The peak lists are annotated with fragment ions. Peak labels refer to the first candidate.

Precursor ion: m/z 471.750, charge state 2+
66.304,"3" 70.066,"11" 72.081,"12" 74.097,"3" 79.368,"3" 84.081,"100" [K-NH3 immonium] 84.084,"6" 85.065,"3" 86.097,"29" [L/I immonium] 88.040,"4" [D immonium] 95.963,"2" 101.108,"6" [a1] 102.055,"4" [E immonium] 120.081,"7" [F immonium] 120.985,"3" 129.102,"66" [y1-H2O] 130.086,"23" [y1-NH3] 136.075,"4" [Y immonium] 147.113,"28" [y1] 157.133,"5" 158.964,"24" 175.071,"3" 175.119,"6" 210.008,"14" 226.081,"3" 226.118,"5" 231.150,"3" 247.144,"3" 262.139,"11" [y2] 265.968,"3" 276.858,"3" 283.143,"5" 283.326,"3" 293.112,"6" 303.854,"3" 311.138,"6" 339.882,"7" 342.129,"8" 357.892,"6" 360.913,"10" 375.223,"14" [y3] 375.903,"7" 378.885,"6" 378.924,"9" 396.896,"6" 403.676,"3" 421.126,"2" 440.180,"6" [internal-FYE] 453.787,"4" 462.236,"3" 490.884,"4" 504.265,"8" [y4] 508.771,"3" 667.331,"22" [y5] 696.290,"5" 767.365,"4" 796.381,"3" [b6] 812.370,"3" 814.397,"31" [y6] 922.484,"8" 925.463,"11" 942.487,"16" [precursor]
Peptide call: KFYELDK (99%)
Modified residues: none | Monoisotopic mass: 941.4858 Da | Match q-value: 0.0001 | Protein: histidine kinase (NVIE_021340, A0A060HSH1) | Location: 611-617 | Observed mass: 941.485 Da | Residues the ladder does not order: none

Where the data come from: The sample was prepared from Nitrososphaera viennensis EN76. Recorded for this sample: strain: EN76; material: membrane fraction; medium: freshwater medium with ammonium chloride and pyruvate; setting: continuous bioreactor culture; extract: n-dodecyl-beta-D-maltoside solubilised membrane proteins, gel bands. Enzymatic digestion was performed using trypsin. Instrument | Q Exactive HF. The peak lists were processed by MaxQuant, which moves fragments of known charge to their 1+ m/z.